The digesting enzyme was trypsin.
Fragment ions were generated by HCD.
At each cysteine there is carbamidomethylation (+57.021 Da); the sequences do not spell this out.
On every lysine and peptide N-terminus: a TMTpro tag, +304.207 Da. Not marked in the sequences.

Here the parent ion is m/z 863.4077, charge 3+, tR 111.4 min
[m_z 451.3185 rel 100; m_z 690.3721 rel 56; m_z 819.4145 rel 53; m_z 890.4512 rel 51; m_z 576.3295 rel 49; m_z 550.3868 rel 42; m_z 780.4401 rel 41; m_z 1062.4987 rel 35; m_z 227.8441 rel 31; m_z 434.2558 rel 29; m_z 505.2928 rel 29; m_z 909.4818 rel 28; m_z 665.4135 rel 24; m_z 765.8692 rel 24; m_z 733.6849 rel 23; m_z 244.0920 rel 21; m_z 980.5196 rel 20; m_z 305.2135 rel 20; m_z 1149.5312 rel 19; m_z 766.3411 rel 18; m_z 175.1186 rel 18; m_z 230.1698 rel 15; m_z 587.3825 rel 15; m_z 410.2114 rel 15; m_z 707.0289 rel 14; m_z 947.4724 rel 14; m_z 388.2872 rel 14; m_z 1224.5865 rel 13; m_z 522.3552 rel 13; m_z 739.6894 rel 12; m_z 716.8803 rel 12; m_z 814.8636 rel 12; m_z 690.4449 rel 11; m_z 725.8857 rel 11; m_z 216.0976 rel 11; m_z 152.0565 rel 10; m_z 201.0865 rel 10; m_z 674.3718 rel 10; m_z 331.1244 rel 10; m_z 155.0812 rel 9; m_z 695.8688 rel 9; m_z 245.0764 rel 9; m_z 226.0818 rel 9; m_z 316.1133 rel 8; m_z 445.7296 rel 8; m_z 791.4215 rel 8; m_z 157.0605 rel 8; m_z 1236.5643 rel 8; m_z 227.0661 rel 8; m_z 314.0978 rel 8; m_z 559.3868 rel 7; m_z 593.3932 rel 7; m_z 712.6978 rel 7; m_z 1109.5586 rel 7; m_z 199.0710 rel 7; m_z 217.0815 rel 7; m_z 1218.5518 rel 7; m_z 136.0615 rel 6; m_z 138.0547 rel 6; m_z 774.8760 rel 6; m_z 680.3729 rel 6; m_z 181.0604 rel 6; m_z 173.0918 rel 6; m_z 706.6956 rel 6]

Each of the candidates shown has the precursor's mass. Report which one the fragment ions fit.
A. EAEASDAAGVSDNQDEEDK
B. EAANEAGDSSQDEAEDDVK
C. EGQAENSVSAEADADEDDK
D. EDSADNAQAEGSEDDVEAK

EAANEAGDSSQDEAEDDVK, labeled B.

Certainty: firm
Interpreted peaks: 451.3185 y1, 690.3721 b4, 819.4145 b5, 890.4512 b6, 576.3295 b3, 550.3868 y2, 780.4401 y4, 1062.4987 b8, 434.2558 b1, 505.2928 b2, 909.4818 y5, 665.4135 y3, 244.0920 int NE, 980.5196 y6, 305.2135 intact tag, 1149.5312 b9, 947.4724 b7, 1224.5865 y8, 216.0976 int SQ, 201.0865 int EA, 331.1244 int SQD, 245.0764 int DE, 226.0818 int NE-18, 316.1133 int DEA, 791.4215 a5, 1236.5643 b10, 227.0661 int DE-18, 1109.5586 y7, 217.0815 int DE-28, 1218.5518 b10-18, 173.0918 int EA-28